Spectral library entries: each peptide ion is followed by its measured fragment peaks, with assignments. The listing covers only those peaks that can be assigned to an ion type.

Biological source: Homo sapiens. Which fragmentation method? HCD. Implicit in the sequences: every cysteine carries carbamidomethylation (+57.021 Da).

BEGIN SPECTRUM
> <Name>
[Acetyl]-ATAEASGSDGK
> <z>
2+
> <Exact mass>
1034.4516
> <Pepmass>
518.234
ProductMz    Intensity    Ion
621.283      100.0        y7
750.326      97.7         y8
197.092      89.3         b2-H2O
268.129      81.6         b3-H2O
550.247      70.1         y6
215.103      52.9         b2
173.092      52.0         internal-TA
204.135      51.7         y2
145.097      46.2         internal-TA-CO
821.361      41.9         y9
463.215      39.3         y5
286.140      37.7         b3
732.314      33.8         y8-H2O
129.102      27.7         y1-H2O
147.113      27.1         y1
201.087      25.0         internal-AE
415.184      23.4         b4
258.145      22.7         a3
302.134      18.8         y3-NH3
319.162      16.2         y3
397.172      12.2         b4-H2O
155.082      12.0         internal-TA-H2O
406.194      11.6         y4
509.228      11.3         parent-H2O(2+)
130.087      10.2         y1-NH3
603.270      7.8          y7-H2O
114.055      7.4          b1
486.220      6.6          b5
102.055      6.5          imm E
445.203      6.4          y5-H2O
347.119      6.2          internal-SGSD
922.409      5.1          y10
275.624      4.8          y6(2+)
186.123      3.4          y2-H2O
187.107      3.2          a2
803.348      3.2          y9-H2O
532.235      2.7          y6-H2O
452.704      2.6          y10-H2O(2+)
145.061      2.4          internal-SG
373.173      2.4          internal-TAEA
272.125      2.4          internal-AEA
END SPECTRUM
ID confidence: 0.99

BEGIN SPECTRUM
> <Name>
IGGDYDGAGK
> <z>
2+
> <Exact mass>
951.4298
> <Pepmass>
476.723
ProductMz    Intensity    Ion
839.352      100.0        y9
332.193      54.0         y4
610.283      35.8         y6
782.332      33.6         y8
171.113      30.2         b2
204.134      16.3         y2
447.220      13.3         y5
143.118      12.8         a2
136.076      12.5         imm Y
129.103      11.1         y1-H2O
725.310      8.8          y7
275.172      5.6          y3
186.124      4.7          y2-H2O
173.056      3.7          internal-GD
343.161      2.9          b4
147.113      2.0          y1
130.086      1.4          y1-NH3
END SPECTRUM
ID confidence: 0.99

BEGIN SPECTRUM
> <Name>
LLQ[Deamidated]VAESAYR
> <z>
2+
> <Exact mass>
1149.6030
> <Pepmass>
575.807
ProductMz    Intensity    Ion
924.442      100.0        y8
199.180      82.8         a2
696.330      75.0         y6
795.399      65.8         y7
227.175      49.2         b2
496.251      32.1         y4
625.294      24.8         y5
1037.524     17.8         y9
356.218      17.1         b3
175.119      15.9         y1
243.134      13.9         internal-LQ[Deamidated]
906.432      13.2         y8-H2O
321.155      10.0         y2-NH3
201.123      8.8          internal-Q[Deamidated]V-CO
215.139      7.6          internal-LQ[Deamidated]-CO
136.076      5.9          imm Y
102.055      5.9          imm E
409.218      5.7          y3
342.201      4.9          internal-LQ[Deamidated]V
143.118      4.0          internal-VA-CO
338.181      3.7          y2
229.118      3.5          internal-Q[Deamidated]V
300.156      3.3          internal-Q[Deamidated]VA
201.087      3.3          internal-AE
607.282      3.2          y5-H2O
288.118      2.7          internal-AES
158.092      2.7          y1-NH3
171.112      2.6          internal-VA
479.225      2.5          y4-NH3
679.306      2.3          y6-NH3
270.107      2.2          internal-AES-H2O
359.157      2.1          internal-AESA
END SPECTRUM
ID confidence: 0.99

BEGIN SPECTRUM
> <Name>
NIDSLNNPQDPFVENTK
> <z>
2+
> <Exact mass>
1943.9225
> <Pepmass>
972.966
ProductMz    Intensity    Ion
834.436      100.0        y7
200.139      65.6         a2
1174.571     58.7         y10
228.134      43.6         b2
491.246      31.4         y4
341.146      25.7         internal-PQD
430.192      22.1         b4
473.237      20.9         y4-H2O
412.182      19.8         b4-H2O
343.161      18.8         b3
362.203      16.9         y3
590.313      15.4         y5
949.465      13.6         y8
298.140      11.1         internal-IDS-H2O
684.337      10.1         internal-PQDPFV
248.161      9.0          y2
817.411      8.3          y7-NH3
1288.611     7.6          y11
129.102      7.5          y1-H2O
1157.551     7.3          y10-NH3
326.134      6.7          b3-NH3
585.266      6.7          internal-PQDPF
226.118      6.7          internal-PQ
587.281      6.6          internal-PFVEN
245.129      6.5          internal-PF
344.197      6.3          y3-H2O
120.081      6.3          imm F
816.426      6.2          y7-H2O
438.195      6.2          internal-PQDP
183.112      6.2          internal-SL-H2O
1156.553     6.1          y10-H2O
1060.487     5.8          y9-NH3
754.339      5.8          b7-NH3
147.113      5.5          y1
1077.517     5.0          y9
316.151      4.7          internal-IDS
201.123      4.5          internal-SL
587.790      4.2          y10(2+)
360.156      3.8          internal-DPF
229.119      3.6          internal-ID
END SPECTRUM
ID confidence: 0.98

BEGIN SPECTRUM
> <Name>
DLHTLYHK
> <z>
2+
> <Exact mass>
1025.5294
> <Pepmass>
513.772
ProductMz    Intensity    Ion
110.072      100.0        imm H
399.717      75.8         y6(2+)
661.369      66.1         y5
390.712      57.7         y6-H2O(2+)
129.103      53.4         y1-H2O
201.123      49.2         a2
366.178      43.7         b3
504.765      43.2         parent-H2O(2+)
147.113      38.3         y1
284.172      28.6         y2
743.370      24.4         b6
130.086      23.5         y1-NH3
266.162      23.3         y2-H2O
798.422      21.7         y6
447.237      21.4         y3
562.298      20.9         b5-H2O
348.167      19.7         b3-H2O
467.224      18.8         b4
560.319      16.7         y4
580.312      16.7         b5
456.258      15.5         y7(2+)
136.076      14.5         imm Y
643.361      14.4         y5-H2O
301.130      14.0         internal-YH
725.366      11.3         b6-H2O
449.213      10.3         b4-H2O
239.114      10.1         internal-HT
780.418      9.8          y6-H2O
251.151      9.2          internal-LH
440.719      8.2          b7(2+)
880.435      7.7          b7
852.436      5.5          a7
862.414      5.4          b7-H2O
414.212      5.3          internal-LYH
542.309      5.2          y4-H2O
END SPECTRUM
ID confidence: 0.99